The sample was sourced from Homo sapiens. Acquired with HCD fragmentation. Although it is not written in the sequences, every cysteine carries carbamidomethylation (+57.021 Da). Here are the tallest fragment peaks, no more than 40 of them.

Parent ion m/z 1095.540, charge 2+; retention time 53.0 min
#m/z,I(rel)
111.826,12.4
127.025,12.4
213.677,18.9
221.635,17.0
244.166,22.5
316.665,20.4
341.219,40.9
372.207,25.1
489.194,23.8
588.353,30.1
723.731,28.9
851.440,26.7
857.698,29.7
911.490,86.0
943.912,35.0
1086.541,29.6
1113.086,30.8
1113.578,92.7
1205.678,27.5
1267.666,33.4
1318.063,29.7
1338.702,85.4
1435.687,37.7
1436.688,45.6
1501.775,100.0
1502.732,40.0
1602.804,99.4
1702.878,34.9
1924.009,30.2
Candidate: GSSQEVTYAQLDHWALTQR (prob. 0.90)
PTMs: none; Molecular formula: C95H144N28O32; Monoisotopic mass: 2189.0501 Da; Share of listed intensity explained: 45%; Cleavages seen: 7 of 18; Protein's organism: Homo sapiens; Measured neutral mass: 2189.065 Da; Stretches of unproven order: G1-E5, Q10-D12, H13-W14, A15-R19
Interpreted peaks:
  588.353 y5
  911.490 y7
  1267.666 y10
  1338.702 y11
  1501.775 y12
  1602.804 y13
  851.440 y14^2
  489.194 b5
  1086.541 p-H2O^2